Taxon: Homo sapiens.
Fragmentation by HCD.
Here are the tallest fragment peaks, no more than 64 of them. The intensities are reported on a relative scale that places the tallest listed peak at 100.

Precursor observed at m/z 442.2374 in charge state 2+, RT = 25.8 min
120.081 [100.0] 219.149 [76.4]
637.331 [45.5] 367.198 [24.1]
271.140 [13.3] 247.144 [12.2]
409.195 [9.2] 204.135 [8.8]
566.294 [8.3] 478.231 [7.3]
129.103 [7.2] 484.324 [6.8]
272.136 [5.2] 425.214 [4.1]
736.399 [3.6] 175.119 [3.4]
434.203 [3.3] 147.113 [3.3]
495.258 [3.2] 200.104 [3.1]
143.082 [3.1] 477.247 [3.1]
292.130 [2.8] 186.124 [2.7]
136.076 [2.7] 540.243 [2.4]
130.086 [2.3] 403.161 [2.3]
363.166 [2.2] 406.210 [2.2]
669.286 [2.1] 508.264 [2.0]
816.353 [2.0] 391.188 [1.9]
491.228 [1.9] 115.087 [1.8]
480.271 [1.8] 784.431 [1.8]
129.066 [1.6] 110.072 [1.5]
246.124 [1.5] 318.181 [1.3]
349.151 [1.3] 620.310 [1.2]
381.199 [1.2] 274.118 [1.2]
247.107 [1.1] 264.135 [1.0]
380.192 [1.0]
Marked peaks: 147.113: y1; 204.135: y2; 367.198: y3; 495.258: y4; 566.294: y5; 637.331: y6; 736.399: y7; 247.144: b2; 318.181: b3; 129.103: y1-18; 130.086: y1-17; 186.124: y2-18; 477.247: y4-18; 478.231: y4-17; 620.310: y6-17; 219.149: a2; 115.087: int AA-28; 143.082: int AA; 200.104: int AQ; 264.135: int QY-28; 271.140: int AAQ; 292.130: int QY; 349.151: int QYG; 363.166: int AQY; 434.203: int AAQY; 120.081: immonium F; 136.076: immonium Y
Best match: FVAAQYGK
Reliability: 99%
Mods: none
Calculated monoisotopic mass: 882.4600 Da
Error: +0.3 ppm
Bond coverage: 7 of 7
Protein's organism: Homo sapiens
Precursor neutral mass: 882.460 Da
Residues the ladder does not order: none